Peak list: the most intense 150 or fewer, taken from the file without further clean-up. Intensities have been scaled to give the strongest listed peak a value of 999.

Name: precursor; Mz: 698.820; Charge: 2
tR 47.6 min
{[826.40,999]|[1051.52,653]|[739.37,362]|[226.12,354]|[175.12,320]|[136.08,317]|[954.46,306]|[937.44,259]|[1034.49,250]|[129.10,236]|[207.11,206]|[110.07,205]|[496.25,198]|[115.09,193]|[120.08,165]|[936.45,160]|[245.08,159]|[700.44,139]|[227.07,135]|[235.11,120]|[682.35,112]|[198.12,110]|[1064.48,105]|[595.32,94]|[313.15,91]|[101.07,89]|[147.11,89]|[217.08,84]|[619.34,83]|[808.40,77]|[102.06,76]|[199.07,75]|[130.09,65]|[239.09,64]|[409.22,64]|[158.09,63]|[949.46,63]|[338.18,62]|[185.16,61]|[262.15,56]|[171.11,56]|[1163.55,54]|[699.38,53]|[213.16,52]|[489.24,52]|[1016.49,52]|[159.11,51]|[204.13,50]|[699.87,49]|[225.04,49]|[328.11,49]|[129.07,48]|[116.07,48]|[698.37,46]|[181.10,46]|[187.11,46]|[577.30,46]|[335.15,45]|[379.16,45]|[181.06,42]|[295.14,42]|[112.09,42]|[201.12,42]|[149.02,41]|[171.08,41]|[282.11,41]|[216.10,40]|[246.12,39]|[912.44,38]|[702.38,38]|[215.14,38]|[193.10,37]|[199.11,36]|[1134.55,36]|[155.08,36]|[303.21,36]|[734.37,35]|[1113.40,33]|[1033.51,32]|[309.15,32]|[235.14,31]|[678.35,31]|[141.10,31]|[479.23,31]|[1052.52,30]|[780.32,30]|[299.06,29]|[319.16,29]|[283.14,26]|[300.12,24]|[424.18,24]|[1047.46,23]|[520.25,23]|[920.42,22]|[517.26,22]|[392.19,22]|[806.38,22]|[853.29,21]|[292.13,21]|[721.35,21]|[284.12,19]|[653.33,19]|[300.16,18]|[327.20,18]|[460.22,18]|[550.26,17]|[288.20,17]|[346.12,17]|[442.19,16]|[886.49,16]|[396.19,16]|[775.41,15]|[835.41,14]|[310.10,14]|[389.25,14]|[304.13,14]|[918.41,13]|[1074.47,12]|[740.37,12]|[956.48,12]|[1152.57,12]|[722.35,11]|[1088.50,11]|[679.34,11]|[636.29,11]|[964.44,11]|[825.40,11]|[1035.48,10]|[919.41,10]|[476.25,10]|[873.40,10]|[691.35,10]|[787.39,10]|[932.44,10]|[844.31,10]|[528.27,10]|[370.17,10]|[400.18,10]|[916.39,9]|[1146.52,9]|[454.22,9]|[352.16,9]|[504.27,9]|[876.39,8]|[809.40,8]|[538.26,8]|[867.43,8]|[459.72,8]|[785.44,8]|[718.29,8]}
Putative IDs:
  EDTPQSGSVSFSR (confidence 0.99)
Formula: C57H89N17O24
Calculated monoisotopic mass: 1395.6266 Da
Explained intensity: 61%
Assignments: 101.07 [Imm-Q], 102.06 [a1], 112.09 [Imm-R-NH3], 120.08 [Imm-F], 158.09 [y1-NH3], 159.11 [SV-CO internal], 171.11 [TP-CO internal], 175.12 [y1], 181.10 [TP-H2O internal], 187.11 [SV internal], 198.12 [PQ-CO internal], 199.11 [TP internal], 207.11 [SF-CO internal], 216.10 [QS internal], 217.08 [a2], 226.12 [PQ internal], 227.07 [b2-H2O], 235.11 [SF internal], 245.08 [b2], 262.15 [y2], 295.14 [PQS-H2O internal], 313.15 [PQS internal], 328.11 [b3-H2O], 346.12 [b3], 370.17 [PQSG internal], 392.19 [y3-NH3], 409.22 [y3], 442.19 [DTPQ internal], 479.23 [y4-NH3], 496.25 [y4], 517.26 [y10-H2O++], 595.32 [y5], 682.35 [y6], 739.37 [y7], 740.37 [y7 13C], 808.40 [y8-H2O], 826.40 [y8], 936.45 [y9-H2O], 937.44 [y9-NH3], 954.46 [y9], 1033.51 [y10-H2O], 1034.49 [y10-NH3], 1051.52 [y10], 1052.52 [y10 13C], 1134.55 [y11-H2O], 1152.57 [y11]

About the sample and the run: The sample was sourced from Schistosoma mansoni. The sample: material: male posterior third (back end); time: adult, 45 days after mouse infection; sex: male. Proteolytic enzyme: trypsin.